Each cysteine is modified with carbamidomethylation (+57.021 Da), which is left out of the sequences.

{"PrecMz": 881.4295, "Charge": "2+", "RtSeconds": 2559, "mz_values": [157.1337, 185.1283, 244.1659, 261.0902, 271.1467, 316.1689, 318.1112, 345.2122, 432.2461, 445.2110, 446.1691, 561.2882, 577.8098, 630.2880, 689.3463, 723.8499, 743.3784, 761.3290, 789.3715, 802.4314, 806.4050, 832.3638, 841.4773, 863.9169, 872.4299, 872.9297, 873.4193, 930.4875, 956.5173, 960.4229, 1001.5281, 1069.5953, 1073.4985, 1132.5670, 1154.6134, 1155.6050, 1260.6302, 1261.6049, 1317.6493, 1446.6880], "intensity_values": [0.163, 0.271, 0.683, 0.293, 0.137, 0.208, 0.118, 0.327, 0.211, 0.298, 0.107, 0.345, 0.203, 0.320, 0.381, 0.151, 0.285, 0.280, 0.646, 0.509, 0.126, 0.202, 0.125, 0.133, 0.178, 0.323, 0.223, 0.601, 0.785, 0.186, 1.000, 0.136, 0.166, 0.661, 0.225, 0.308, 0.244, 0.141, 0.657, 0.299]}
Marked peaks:
- 157.1337: a2
- 185.1283: b2
- 244.1659: y2
- 261.0902: internal ME
- 316.1689: b3
- 318.1112: internal MEG
- 345.2122: y3
- 432.2461: y4
- 445.2110: b4
- 446.1691: internal MEGQ
- 561.2882: y5
- 630.2880: b6
- 689.3463: y6
- 723.8499: y13++
- 761.3290: b7
- 789.3715: y14++
- 802.4314: y7
- 832.3638: b8
- 872.4299: p-H2O++
- 872.9297: p-H2O++ isotope
- 930.4875: y8
- 960.4229: b9
- 1001.5281: y9
- 1073.4985: b10
- 1132.5670: y10
- 1260.6302: y11
- 1317.6493: y12
- 1446.6880: y13
Match: ALMEGQMAQLQESTPK
Estimated confidence: confident
Other possibilities: none found
Mods: none; Bonds covered: 13 of 15; Protein: Protein FAM234B (FAM234B, A2RU67); Position in protein: 585-600; Organism: Homo sapiens; Residues the ladder does not order: A1-L2, P15-K16

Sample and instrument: Sample origin: Homo sapiens. Fragmentation = HCD.